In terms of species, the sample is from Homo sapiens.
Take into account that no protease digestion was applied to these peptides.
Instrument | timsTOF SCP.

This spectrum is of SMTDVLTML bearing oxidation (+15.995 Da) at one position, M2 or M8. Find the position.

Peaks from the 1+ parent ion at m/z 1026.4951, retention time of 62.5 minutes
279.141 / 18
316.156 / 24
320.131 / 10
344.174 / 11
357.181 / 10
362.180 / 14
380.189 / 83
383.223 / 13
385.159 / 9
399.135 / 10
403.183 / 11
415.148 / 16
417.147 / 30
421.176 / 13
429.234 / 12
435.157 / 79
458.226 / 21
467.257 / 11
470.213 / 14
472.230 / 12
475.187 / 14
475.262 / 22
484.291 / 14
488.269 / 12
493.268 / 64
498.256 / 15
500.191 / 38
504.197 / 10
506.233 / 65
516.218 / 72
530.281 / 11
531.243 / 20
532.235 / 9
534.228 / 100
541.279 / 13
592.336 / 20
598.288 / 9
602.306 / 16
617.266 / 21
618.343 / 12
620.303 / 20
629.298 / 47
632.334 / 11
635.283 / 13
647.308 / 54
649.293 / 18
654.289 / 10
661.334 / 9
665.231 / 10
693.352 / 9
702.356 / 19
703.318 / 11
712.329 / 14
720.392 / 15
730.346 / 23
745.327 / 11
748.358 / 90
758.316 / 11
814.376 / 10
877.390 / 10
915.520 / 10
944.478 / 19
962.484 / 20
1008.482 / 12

The site that agrees with y3 at 380.189, b5 at 534.228 and b7 at 748.358 is M8 and not M2. The peptide is SMTDVLTM[Oxidation]L; the site is M8.

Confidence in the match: 0.99
Explained peaks: y2 at 279.14; y3 at 380.19; y4 at 493.27; y5 at 592.34; b3 at 320.13; b4 at 435.16; b5 at 534.23; b6 at 647.31; b7 at 748.36; y3-H2O at 362.18; y4-H2O at 475.26; b4-H2O at 417.15; b5-H2O at 516.22; b6-H2O at 629.30; b7-H2O at 730.35; b8-H2O at 877.39; a5 at 506.23; precursor-CH4SO at 962.48; precursor-H2O at 1008.48; TDV internal at 316.16; TDVL internal at 429.23